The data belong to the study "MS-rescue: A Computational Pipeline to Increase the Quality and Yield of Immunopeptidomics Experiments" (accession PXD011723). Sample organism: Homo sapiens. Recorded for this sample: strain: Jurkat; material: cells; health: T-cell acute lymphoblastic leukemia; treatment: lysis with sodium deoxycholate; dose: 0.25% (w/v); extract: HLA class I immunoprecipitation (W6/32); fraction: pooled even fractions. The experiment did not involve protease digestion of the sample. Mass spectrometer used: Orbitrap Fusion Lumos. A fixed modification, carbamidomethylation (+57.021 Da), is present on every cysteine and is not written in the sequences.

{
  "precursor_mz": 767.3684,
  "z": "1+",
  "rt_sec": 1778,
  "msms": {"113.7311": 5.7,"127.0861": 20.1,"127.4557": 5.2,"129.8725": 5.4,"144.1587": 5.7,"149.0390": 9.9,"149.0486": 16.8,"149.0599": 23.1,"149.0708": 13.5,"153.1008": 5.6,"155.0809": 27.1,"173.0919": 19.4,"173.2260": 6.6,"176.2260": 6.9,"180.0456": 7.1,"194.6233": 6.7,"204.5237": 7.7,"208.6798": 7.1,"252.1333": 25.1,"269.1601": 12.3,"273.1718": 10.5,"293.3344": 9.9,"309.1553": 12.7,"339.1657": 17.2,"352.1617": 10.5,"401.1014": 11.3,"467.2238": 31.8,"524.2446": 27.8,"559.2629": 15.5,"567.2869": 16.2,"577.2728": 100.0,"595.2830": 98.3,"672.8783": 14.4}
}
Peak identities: 173.0919 (y2 +PG), 155.0809 (b2 +GP), 252.1333 (b3 +P), 309.1553 (b4 +G), 467.2238 (b6 +SA), 524.2446 (b7 +G), 595.2830 (b8 +A), 577.2728 (b8-18), 127.0861 (a2), 567.2869 (a8), 339.1657 (int(PPGS))
Candidate: GPPGSAGAPG
ID confidence: high, 98%
Modifications: none; Formula: C32H50N10O12; Monoisotopic mass: 766.3610 Da; Precursor error: +0.2 ppm; Matched intensity: 65%; Backbone bonds with an ion: 6 of 9; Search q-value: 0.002; Species: Homo sapiens